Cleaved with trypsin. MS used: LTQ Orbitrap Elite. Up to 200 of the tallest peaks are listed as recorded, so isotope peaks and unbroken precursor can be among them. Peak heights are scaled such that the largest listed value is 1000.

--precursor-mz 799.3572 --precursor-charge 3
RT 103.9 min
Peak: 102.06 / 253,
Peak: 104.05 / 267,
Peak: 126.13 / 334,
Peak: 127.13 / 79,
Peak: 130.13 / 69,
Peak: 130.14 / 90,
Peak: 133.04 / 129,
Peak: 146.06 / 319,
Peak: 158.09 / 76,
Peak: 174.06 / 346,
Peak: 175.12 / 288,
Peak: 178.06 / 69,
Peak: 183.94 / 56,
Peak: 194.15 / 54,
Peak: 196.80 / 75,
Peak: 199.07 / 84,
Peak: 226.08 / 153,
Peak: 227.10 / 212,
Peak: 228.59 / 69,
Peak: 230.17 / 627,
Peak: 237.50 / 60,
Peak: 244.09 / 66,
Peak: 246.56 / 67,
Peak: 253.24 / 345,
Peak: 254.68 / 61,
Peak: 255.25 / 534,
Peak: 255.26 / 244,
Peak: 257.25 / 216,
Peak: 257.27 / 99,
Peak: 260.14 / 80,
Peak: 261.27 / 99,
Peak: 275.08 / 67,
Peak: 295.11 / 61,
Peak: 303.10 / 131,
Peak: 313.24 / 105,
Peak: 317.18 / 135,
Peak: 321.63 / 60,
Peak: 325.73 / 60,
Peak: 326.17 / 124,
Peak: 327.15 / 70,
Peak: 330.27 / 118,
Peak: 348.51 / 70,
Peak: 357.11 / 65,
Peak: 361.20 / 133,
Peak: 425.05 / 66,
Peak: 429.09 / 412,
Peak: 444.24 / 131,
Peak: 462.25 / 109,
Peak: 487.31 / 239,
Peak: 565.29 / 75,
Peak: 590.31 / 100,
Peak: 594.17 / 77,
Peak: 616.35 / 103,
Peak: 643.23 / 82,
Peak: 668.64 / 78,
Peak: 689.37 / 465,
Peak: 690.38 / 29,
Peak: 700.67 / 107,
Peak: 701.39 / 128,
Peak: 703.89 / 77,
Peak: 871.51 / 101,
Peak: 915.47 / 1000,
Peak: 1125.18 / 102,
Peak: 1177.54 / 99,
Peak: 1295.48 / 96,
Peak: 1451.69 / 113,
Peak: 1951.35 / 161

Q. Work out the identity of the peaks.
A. 175.12 [y1 +R] | 361.20 [y2 +W] | 462.25 [y3 +T] | 590.31 [y4 +Q] | 689.37 [y5 +V] | 915.47 [y7 +PE] | 701.39 [y9++ +K[TMT6plex]E] | 174.06 [b1 +[Acetyl]-M] | 303.10 [b2 +E] | 158.09 [y1-NH3] | 444.24 [y3-H2O] | 146.06 [a1] | 326.17 [internal PEV] | 616.35 [internal EEK[TMT6plex]] | 102.06 [imm. E] | 104.05 [imm. M] | 133.04 [imm. C(cam)] | 230.17 [tag ion] | 126.13 [reporter] | 127.13 [reporter] | 130.13 [reporter] | 130.14 [reporter] | 690.38 [y5 isotope]

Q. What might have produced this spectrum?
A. [Acetyl]-MENC[Carbamidomethyl]C[Carbamidomethyl]EEK[TMT6plex]EPEVQTWR [99%]

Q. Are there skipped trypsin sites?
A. Missed cleavage count: 1; located after K8.

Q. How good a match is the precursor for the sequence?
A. Compared with the calculated m/z (799.3555), the error amounts to +2.2 ppm.